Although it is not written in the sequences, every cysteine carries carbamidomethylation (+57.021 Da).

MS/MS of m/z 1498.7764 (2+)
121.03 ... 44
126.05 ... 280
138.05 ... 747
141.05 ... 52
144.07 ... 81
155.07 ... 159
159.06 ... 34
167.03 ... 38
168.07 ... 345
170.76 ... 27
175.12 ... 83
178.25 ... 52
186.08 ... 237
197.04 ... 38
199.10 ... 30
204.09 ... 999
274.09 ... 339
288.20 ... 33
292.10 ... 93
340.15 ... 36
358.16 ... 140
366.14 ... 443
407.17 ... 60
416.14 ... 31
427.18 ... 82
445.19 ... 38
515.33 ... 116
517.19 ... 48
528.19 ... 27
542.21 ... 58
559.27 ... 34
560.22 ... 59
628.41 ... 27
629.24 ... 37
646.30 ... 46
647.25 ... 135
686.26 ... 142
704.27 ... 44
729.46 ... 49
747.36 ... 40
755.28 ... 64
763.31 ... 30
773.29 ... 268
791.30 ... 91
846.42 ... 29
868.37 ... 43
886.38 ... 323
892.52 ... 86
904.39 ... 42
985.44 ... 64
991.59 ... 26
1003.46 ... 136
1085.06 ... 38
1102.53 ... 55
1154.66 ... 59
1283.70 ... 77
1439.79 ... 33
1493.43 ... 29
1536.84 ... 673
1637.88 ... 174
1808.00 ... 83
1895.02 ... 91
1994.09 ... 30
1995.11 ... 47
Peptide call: (fo)-EVTSDSGSIVVSGLTPGVEYVYTIQVLR 0.90
Modified residues: formylation on the N-terminus
Chemical formula: C133H214N32O46
Theoretical neutral mass: 2995.5390 Da
Share of listed intensity explained: 43%
From protein: Fibronectin (FN1, P02751)
Organism: Homo sapiens
Stretches of unproven order: E1-T3, G13-L14, G17-V18, Q25-V26
Marked peaks: y13 = 1536.84; b9-H2O = 886.38; b8-H2O = 773.29; y14 = 1637.88; b7-H2O = 686.26; b3 = 358.16; b10 = 1003.46; b6 = 647.25; y4 = 515.33; b8 = 791.30; y17 = 1895.02; y7 = 892.52; y1 = 175.12; y16 = 1808.00; b4-H2O = 427.18; y10 = 1283.70; b10-H2O = 985.44; b5 = 560.22; y9 = 1154.66; b5-H2O = 542.21; b11 = 1102.53; y6 = 729.46; y18 13C = 1995.11; b7 = 704.27; b9 = 904.39; b4 = 445.19; b6-H2O = 629.24; b3-H2O = 340.15; y2 = 288.20; y12 = 1439.79; a8 = 763.31; y18 = 1994.09; y5 = 628.41; y8 = 991.59

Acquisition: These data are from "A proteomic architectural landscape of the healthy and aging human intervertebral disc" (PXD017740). The sample was obtained from Homo sapiens. Sample details: material: intervertebral disc; extract: 4M guanidine hydrochloride extract, tryptic peptides; fraction: high pH reversed-phase fraction 2. Protease used: trypsin. Acquisition: HCD on Orbitrap Fusion Lumos.